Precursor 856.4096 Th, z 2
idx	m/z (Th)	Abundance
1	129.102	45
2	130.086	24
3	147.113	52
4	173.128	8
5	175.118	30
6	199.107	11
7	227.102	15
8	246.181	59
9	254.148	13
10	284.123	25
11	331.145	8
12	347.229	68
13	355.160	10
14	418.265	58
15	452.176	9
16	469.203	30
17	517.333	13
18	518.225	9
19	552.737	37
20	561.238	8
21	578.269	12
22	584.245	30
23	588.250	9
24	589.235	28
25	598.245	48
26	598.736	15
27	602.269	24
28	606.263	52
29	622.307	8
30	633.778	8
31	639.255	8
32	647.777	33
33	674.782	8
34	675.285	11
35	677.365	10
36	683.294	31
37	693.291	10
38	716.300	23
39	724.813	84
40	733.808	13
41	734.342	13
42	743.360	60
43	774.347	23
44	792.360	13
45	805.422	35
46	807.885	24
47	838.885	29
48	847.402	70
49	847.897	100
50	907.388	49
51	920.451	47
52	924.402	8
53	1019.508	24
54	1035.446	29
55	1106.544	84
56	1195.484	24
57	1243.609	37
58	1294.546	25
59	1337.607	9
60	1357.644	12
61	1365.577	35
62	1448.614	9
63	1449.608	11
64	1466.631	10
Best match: PEGANHSVDQC(cam)VATVK, very high
Calculated mass: 1710.7995 Da
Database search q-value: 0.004
Protein: Corrinoid/iron-sulfur protein small subunit (acsD, Q07341)
Protein's organism: Moorella thermoacetica
Precursor neutral mass: 1710.805 Da
Cleavage: one end was not made by the enzyme
Residues whose order the peaks leave open: none
Fragment ions: 147.113 y1 | 246.181 y2 | 347.229 y3 | 418.265 y4 | 517.333 y5 | 677.365 y6 | 805.422 y7 | 920.451 y8 | 1019.508 y9 | 1106.544 y10 | 1243.609 y11 | 622.307 y11²⁺ | 1357.644 y12 | 743.360 y14²⁺ | 807.885 y15²⁺ | 227.102 b2 | 284.123 b3 | 355.160 b4 | 469.203 b5 | 606.263 b6 | 693.291 b7 | 792.360 b8 | 907.388 b9 | 1035.446 b10 | 518.225 b10²⁺ | 1195.484 b11 | 598.245 b11²⁺ | 1294.546 b12 | 647.777 b12²⁺ | 1365.577 b13 | 683.294 b13²⁺ | 1466.631 b14 | 129.102 y1-H2O | 130.086 y1-NH3 | 452.176 b5-NH3 | 588.250 b6-H2O | 589.235 b6-NH3 | 675.285 b7-H2O | 774.347 b8-H2O | 639.255 b12-NH3²⁺ | 674.782 b13-NH3²⁺ | 1448.614 b14-H2O | 1449.608 b14-NH3 | 724.813 b14-H2O²⁺ | 199.107 a2 | 578.269 a6 | 847.402 precursor-H2O²⁺ | 847.897 precursor-NH3²⁺ | 331.145 internal C(cam)VA

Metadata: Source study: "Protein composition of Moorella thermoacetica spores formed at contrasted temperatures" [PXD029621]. Sample origin: Moorella thermoacetica ATCC 39073. Experimental condition: strain: ATCC 39073; material: spores; treatment: sporulation at 55 °C; medium: meat liver agar; extract: total spore protein extract. Digestion of the proteins employed trypsin. Instrument = Exactive Plus; fragmentation = HCD.